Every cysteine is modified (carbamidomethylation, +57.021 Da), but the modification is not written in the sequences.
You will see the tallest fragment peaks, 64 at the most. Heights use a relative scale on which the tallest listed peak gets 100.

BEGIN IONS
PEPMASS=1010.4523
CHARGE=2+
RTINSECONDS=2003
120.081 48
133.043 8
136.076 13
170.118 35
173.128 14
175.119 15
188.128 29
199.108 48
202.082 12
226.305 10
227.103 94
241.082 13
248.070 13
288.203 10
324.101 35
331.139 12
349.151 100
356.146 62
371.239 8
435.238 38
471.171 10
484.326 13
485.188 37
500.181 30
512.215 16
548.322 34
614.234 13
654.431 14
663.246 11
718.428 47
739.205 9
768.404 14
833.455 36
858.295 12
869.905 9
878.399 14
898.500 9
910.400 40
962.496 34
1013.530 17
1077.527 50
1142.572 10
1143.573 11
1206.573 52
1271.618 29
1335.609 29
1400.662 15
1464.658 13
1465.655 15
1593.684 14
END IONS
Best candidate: VTPEEEEEDEDGIIM[+15.9949]IR (confident, 99%)
Modifications: oxidation on M15; Formula: C83H134N20O36S; Theoretical neutral mass: 2018.8990 Da; Matched intensity: 54%; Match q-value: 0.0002; Protein: Sodium/hydrogen exchanger 1 (Slc9a1, Q61165); Residues: 754-770; Species: Mus musculus; Observed mass: 2018.890 Da
What each peak is: 173.128 [a2], 175.119 [y1], 288.203 [y2], 356.146 [PEE internal], 371.239 [y3-CH4SO], 435.238 [y3], 484.326 [y4-CH4SO], 485.188 [PEEE internal], 548.322 [y4], 614.234 [PEEEE internal], 654.431 [y6-CH4SO], 718.428 [y6], 833.455 [y7], 878.399 [y15-CH4SO^2+], 898.500 [y8-CH4SO], 910.400 [y15^2+], 962.496 [y8], 1013.530 [y9-CH4SO], 1077.527 [y9], 1142.572 [y10-CH4SO], 1143.573 [y10-CH4SO iso1], 1206.573 [y10], 1271.618 [y11-CH4SO], 1335.609 [y11], 1400.662 [y12-CH4SO], 1464.658 [y12], 1465.655 [y12 iso1], 1593.684 [y13]

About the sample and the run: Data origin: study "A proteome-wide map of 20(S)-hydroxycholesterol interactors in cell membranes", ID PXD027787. Sample source (organism): Mus musculus. Digest: trypsin. Note that fragmentation was by HCD.